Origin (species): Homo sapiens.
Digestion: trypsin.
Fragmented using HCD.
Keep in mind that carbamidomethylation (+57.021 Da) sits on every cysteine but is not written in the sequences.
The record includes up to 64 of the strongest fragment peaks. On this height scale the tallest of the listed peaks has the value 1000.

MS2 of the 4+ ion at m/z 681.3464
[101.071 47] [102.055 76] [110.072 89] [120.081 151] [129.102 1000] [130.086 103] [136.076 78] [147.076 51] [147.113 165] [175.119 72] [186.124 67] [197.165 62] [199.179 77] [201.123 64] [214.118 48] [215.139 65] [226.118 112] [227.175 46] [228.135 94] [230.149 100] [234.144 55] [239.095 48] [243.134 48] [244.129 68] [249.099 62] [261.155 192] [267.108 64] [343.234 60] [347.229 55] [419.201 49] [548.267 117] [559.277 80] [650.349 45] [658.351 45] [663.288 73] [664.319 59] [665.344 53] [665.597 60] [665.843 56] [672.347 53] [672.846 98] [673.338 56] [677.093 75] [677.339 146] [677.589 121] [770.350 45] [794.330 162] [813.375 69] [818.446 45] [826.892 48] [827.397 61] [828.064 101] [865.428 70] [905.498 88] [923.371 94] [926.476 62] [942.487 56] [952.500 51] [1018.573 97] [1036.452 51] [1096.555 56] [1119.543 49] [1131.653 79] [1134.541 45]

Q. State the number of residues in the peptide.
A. Number of residues: 23.

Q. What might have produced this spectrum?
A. KLNVTEQEKIDKLM(ox)IEMDGTENK - 0.99

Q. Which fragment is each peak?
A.
| m/z | ion |
|---|---|
| 129.102 | y1-H2O |
| 261.155 | y2 |
| 147.113 | y1 |
| 794.330 | y7 |
| 677.339 | prec-NH3^4+ 13C |
| 677.589 | prec-NH3^4+ 13C2 |
| 548.267 | y5 |
| 130.086 | y1-NH3 |
| 923.371 | y8 |
| 102.055 | E immonium |
| 677.093 | prec-NH3^4+ |
| 663.288 | y6 |
| 865.428 | y22^3+ |
| 244.129 | y2-NH3 |
| 827.397 | y14^2+ 13C |
| 665.597 | prec-CH4SO^4+ 13C |
| 942.487 | b8 |
| 665.843 | prec-CH4SO^4+ 13C2 |
| 665.344 | prec-CH4SO^4+ |
| 1036.452 | y9 |
| 826.892 | y14^2+ |
| 101.071 | Q immonium |
| 770.350 | y13^2+ |
| 1134.541 | y19^2+ |

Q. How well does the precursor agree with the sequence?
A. The m/z should be 681.3464 in theory, so the error is 0.0 ppm.

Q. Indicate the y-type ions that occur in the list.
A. y1, y2, y5, y6, y7, y8, y9, y13, y14, y19 and y22.

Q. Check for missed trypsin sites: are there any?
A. Yes, 3; the enzyme did not cut after K1, K9 and K12.